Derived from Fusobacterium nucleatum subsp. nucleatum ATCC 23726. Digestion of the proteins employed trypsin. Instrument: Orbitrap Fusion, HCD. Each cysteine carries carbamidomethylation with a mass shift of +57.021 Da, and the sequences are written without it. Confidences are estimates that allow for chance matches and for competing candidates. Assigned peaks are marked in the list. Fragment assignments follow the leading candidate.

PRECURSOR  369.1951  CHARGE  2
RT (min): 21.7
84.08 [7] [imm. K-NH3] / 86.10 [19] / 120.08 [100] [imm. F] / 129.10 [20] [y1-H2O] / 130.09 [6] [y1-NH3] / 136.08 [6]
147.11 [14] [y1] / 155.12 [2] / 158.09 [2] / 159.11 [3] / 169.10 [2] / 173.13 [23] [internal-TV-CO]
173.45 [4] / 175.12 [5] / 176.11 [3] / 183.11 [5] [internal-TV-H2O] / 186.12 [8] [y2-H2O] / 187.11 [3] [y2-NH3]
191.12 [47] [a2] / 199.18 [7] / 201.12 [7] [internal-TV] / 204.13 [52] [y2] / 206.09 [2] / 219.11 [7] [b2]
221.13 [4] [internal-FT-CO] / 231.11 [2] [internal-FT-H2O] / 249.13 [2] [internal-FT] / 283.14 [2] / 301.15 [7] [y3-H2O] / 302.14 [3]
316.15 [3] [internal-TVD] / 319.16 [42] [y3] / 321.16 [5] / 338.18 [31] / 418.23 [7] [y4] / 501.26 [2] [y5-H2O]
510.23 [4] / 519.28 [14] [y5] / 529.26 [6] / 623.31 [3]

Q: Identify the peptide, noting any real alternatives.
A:
#1 AFTVDGK: 0.99

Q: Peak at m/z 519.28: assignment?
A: The ion observed at m/z 519.28 is y5. It represents the last 5 residues (TVDGK), charge 1+.

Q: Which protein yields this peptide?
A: FAD dependent oxidoreductase (fixC, D5REM2), residues 392 to 398.

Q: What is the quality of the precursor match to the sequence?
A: The deviation from the calculated m/z of 369.1951 is +0.1 ppm.

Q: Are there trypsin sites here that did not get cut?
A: Missed cleavages: none.